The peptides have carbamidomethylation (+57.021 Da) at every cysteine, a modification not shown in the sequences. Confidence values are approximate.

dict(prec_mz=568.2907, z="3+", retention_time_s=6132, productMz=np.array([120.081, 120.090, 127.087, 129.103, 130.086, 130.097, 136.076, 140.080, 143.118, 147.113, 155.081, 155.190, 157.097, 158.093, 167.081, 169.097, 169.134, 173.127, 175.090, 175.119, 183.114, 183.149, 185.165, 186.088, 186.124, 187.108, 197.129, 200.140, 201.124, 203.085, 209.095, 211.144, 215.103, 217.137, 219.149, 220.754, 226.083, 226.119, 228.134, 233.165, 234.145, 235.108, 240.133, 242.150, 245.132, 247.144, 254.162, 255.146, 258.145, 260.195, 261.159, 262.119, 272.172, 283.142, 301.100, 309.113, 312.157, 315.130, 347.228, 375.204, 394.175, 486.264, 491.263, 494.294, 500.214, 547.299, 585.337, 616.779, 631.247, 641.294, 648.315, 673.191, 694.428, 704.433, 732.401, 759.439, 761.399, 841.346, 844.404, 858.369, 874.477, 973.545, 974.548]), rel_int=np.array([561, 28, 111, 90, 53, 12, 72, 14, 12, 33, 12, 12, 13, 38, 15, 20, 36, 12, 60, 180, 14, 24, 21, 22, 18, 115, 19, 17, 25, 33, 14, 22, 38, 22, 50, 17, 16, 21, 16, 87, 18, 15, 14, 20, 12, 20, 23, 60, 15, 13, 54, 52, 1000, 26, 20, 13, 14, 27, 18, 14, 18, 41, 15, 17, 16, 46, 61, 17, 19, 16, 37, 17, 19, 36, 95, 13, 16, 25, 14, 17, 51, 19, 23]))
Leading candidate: AMNAENVGALFVVDPR (99%)
Chemical formula: C74H119N21O23S
Calculated mass: 1701.8508 Da
Explained intensity: 69%
Backbone bonds with an ion: 9 of 15
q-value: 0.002
Ions assigned: y1 +R at 175.119; y2 +P at 272.172; y4 +VD at 486.264; y5 +V at 585.337; y6 +F at 732.401; y9 +GAL at 973.545; b2 +AM at 203.085; b6 at 631.247; b9 +VGA at 858.369; y1-NH3 at 158.093; y2-H2O at 254.162; y2-NH3 at 255.146; b9-NH3 at 841.346; a2 at 175.090; internal-VG-CO at 129.103; internal-VG at 157.097; internal-NA at 186.088; internal-VD-CO at 187.108; internal-VD at 215.103; internal-FV-CO at 219.149; internal-VGA at 228.134; internal-LF-CO at 233.165; internal-GAL at 242.150; internal-FV at 247.144; internal-LF at 261.159; internal-VDP at 312.157; internal-NAE at 315.130; immonium F at 120.081; y9+i at 974.548

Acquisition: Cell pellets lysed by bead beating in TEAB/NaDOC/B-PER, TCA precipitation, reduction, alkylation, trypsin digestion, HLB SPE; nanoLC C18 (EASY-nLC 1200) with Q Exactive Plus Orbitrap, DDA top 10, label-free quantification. The sample: organism: Clostridium kluyveri-dominated enrichment culture; material: cell pellet; medium: mineral medium. Digestion protease: trypsin. The data were collected using HCD fragmentation.